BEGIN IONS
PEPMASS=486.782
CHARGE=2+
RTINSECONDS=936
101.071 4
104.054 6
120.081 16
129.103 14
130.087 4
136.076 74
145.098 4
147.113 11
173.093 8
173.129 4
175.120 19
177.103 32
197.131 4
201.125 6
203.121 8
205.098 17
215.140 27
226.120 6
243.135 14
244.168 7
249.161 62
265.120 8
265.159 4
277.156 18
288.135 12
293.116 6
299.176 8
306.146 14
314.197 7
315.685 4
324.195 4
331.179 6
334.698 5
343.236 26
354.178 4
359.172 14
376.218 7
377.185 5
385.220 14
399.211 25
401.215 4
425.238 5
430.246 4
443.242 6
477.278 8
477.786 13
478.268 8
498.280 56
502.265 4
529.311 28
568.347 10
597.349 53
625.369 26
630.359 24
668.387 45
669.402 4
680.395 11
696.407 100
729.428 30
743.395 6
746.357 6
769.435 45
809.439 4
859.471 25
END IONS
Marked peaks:
- y(1), 147.113
- y(3), 343.236
- y(5), 568.347
- y(6), 625.369
- y(7), 696.407
- y(8), 859.471
- b(2), 277.156
- b(5), 502.265
- y(1)-18, 129.103
- y(1)-17, 130.087
- a(2), 249.161
- precursor-17(2+), 478.268
- internal-AGP, 226.120
- internal-AGPQ, 354.178
- imm. Q, 101.071
- imm. Y, 136.076
Shortlist:
* LYAGPQPVK	secure
Mods: none | Formula: C46H73N11O12 | Intensity explained: 37% | Bonds covered: 7 of 8 | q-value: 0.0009 | From protein: Histidine--tRNA ligase (hisS, A0A1M6IEE6) | Protein positions: 95-103 | Precursor neutral mass: 971.549 Da | Order not shown by the fragments: P7-V8

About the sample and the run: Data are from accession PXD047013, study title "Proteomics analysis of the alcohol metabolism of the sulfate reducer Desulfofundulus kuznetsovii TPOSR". The sample was obtained from Desulfofundulus sp. TPOSR. Cell pellets sonicated in Tris-HCl, reduced (DTT), denatured (urea), alkylated (acrylamide), protein aggregation capture on magnetic beads, trypsin digestion, C8 cleanup; nanoLC C18 50 min gradient, Orbitrap Exploris 480 MS/MS, label-free quantification. The proteins underwent trypsin digestion. Acquisition details: instrument Orbitrap Exploris 480, fragmentation HCD.